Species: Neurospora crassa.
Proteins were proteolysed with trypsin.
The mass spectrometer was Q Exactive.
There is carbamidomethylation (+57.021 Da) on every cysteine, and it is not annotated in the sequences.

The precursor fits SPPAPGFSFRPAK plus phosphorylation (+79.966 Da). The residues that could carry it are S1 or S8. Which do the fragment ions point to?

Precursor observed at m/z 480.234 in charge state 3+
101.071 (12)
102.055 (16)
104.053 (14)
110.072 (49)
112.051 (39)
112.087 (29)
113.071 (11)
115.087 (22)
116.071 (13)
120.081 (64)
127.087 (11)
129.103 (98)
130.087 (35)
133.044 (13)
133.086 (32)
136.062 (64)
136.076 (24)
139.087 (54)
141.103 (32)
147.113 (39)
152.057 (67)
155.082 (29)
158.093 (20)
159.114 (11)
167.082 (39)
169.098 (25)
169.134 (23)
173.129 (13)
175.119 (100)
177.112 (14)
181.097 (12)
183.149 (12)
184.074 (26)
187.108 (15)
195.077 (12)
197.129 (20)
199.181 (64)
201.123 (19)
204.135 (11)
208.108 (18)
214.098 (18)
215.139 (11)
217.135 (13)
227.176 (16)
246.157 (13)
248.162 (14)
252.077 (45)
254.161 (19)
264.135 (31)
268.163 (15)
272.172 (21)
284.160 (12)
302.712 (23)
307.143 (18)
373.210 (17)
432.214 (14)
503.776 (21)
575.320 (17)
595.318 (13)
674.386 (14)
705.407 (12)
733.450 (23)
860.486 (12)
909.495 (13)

y(9)(2+) at 503.776, y(6) at 705.407 and y(8) at 909.495: consistent with S1, not with S8. Modification site S1, peptide S(ph)PPAPGFSFRPAK.

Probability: 99%
Peak labels: {"147.11": "y(1)", "705.41": "y(6)", "909.50": "y(8)", "503.78": "y(9)(2+)", "129.10": "y(1)-H2O", "130.09": "y(1)-NH3", "201.12": "y(2)-NH3", "167.08": "b(2)-H3PO4", "264.14": "b(3)-H3PO4", "112.09": "immonium R-NH3", "120.08": "immonium F"}